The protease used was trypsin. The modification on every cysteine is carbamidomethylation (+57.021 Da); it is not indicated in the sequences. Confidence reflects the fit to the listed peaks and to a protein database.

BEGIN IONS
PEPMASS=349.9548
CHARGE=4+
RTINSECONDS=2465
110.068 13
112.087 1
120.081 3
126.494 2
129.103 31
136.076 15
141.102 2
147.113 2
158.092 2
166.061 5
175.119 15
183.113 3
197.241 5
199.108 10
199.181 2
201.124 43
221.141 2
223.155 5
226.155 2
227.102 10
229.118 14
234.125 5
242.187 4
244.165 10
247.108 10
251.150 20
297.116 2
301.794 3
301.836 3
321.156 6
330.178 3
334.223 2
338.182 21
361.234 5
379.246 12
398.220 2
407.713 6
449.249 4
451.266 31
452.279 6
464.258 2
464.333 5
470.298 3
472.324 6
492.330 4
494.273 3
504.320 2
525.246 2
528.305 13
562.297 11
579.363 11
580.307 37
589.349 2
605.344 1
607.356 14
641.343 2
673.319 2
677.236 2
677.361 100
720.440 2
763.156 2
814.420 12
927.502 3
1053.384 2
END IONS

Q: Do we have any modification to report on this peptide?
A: Nope.

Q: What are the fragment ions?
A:
175.119,y_1 +R
338.182,y_2 +Y
451.266,y_3 +L
580.307,y_4 +E
677.361,y_5 +P
814.420,y_6 +H
407.713,y_6²⁺
927.502,y_7 +L
464.258,y_7²⁺
528.305,y_8²⁺ +K
229.118,b_2 +ID
470.298,b_4 +IK
720.440,b_6 +LH
158.092,y_1-NH3
321.156,y_2-NH3
562.297,y_4-H2O
330.178,y_5-H2O²⁺
201.124,a_2
199.108,int. PE-CO
223.155,int. LH-CO
227.102,int. PE
242.187,int. IK
251.150,int. LH
379.246,int. KLH
492.330,int. IKLH
112.087,immonium R-NH3
136.076,immonium Y

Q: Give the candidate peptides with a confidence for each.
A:
1. IDIKLHPELYR: 99%

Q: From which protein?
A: Fimbrin (SMACR_06170, A0A8S8ZRL9), residues 264 to 274.

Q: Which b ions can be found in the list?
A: b2, b4 and b6.

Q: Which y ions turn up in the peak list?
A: y1, y2, y3, y4, y5, y6, y7 and y8.

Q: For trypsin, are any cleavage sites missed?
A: missed=1; after K4.